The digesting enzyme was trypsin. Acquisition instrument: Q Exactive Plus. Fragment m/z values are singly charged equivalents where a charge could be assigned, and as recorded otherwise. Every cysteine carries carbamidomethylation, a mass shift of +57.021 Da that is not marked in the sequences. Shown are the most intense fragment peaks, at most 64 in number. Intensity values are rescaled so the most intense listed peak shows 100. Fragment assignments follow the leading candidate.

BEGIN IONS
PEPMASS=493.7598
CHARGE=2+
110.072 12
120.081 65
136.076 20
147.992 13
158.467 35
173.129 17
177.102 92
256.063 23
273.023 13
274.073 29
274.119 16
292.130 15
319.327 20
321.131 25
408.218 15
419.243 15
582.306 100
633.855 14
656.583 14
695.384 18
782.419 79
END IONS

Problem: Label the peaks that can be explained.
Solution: immonium F = 120.081, immonium Y = 136.076, a2 = 177.102, b3-H2O = 274.119, b3 = 292.130, y3 = 419.243, y4 = 582.306, y5 = 695.384, y6 = 782.419

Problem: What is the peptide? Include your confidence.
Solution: GFSLYMLR
Confidence: 99%
Other possibilities: none